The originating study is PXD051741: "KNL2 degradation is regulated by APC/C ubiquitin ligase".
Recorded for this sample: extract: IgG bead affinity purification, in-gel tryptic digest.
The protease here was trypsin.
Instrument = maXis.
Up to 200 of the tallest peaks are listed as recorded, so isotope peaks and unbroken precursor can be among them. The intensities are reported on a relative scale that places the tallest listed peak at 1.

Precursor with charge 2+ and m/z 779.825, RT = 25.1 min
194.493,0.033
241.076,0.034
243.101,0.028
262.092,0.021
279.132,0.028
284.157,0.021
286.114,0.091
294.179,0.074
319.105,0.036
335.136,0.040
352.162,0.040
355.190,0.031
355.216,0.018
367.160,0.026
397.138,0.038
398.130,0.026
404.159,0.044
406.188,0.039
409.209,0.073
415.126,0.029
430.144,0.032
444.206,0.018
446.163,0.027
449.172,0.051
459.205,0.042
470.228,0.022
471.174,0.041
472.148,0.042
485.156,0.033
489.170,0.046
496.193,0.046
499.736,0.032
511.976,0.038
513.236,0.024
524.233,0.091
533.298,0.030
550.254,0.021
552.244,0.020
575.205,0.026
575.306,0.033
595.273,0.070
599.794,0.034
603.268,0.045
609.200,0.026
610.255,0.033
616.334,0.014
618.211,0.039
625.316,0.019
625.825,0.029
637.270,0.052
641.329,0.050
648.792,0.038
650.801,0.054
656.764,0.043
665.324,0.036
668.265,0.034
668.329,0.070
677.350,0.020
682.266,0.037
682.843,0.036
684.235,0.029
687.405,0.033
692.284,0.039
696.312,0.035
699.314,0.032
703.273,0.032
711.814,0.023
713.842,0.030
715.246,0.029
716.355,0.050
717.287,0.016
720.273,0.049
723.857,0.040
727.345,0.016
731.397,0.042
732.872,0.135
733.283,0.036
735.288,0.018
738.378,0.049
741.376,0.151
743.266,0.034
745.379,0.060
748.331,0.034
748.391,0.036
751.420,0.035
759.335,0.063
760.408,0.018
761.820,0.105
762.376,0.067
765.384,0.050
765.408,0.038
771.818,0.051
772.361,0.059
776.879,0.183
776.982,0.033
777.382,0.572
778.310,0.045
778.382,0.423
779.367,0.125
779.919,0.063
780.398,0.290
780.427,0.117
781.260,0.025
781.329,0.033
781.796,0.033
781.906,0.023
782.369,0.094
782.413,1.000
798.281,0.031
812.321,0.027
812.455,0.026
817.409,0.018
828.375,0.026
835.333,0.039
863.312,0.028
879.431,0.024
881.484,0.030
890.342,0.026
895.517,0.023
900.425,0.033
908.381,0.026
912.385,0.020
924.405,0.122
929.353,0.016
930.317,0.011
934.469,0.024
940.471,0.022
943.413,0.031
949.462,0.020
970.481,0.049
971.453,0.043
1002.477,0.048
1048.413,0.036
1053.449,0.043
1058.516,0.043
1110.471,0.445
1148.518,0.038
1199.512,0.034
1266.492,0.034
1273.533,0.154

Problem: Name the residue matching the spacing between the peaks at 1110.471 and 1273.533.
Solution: The gap comes to 163.062. The residue that fits is tyrosine (Y), residue mass 163.063.

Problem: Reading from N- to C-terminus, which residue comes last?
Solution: Lysine (K)

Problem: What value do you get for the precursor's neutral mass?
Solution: Multiplying (m/z − 1.00728) by 2 gives a neutral mass of 1557.635 Da.

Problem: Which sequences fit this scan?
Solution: NGNYGENNTADDFK (99%)

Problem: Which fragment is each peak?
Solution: y10 (1110.471); y11 (1273.533); y8 (924.405); y4 (524.233); b3 (286.114); y2 (294.179); y3 (409.209); y5 (595.273); y11^2 (637.270); b4 (449.172); b5-NH3 (489.170); y9 (1053.449); int(GNY) (335.136); b6-NH3 (618.211); y6 (696.312)

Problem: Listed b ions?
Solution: b3 and b4.

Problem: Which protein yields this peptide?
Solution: SWI/SNF complex subunit SWI3A (SWI3A, Q8W475), residues 205 to 218 (other genes whose proteins hold it: 1).

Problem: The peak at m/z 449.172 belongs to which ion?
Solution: The ion b4 accounts for m/z 449.172: the first 4 residues (NGNY), charge 1+.